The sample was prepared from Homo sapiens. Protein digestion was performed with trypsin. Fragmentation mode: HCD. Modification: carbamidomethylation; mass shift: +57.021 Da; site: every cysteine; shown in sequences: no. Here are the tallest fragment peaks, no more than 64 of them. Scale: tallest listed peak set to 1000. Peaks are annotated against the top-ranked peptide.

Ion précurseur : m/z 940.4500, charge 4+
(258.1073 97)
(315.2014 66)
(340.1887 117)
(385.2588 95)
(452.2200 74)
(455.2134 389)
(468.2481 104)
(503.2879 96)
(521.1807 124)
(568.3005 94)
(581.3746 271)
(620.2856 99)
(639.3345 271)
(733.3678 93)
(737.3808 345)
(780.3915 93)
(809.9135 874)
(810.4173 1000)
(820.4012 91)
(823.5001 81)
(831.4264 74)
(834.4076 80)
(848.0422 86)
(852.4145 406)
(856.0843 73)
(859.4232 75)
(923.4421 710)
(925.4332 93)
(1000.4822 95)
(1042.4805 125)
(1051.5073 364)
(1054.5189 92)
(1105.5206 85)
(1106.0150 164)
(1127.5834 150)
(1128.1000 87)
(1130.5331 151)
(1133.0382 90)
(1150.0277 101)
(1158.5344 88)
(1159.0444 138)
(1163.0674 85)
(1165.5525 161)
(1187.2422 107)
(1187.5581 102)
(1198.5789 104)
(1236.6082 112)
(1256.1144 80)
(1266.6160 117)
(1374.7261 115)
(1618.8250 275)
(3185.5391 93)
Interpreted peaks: 315.2014 (y3) | 503.2879 (y5) | 737.3808 (y7) | 852.4145 (y8) | 923.4421 (y9) | 1051.5073 (y11) | 1165.5525 (y12) | 1236.6082 (y13) | 1000.4822 (y20++) | 1158.5344 (y23++) | 834.4076 (y8-H2O) | 1042.4805 (y21-NH3++) | 1106.0150 (y22-H2O++) | 1150.0277 (y23-NH3++) | 1054.5189 (b10-H2O) | 258.1073 (int(AAD)) | 340.1887 (int(PLE)) | 455.2134 (int(PLED)) | 468.2481 (int(QPLE)) | 568.3005 (int(PLEDL)) | 639.3345 (int(PLEDLA)) | 1159.0444 (y23++ 13C)
ID: AQPLEDLASFQELSQTPGHTEELANGAADSFTSAPK via the M+1 peak (confidence 0.55); alternatively AQPLEDLASFQELSQ[Deamidated]TPGHTEELANGAADSFTSAPK (confidence 0.25); alternatively AQPLEDLASFQ[Deamidated]ELSQTPGHTEELANGAADSFTSAPK (confidence 0.05)
Protein match: Proliferation marker protein Ki-67 (MKI67, P46013)
Residues: 2912-2947
Organism: Homo sapiens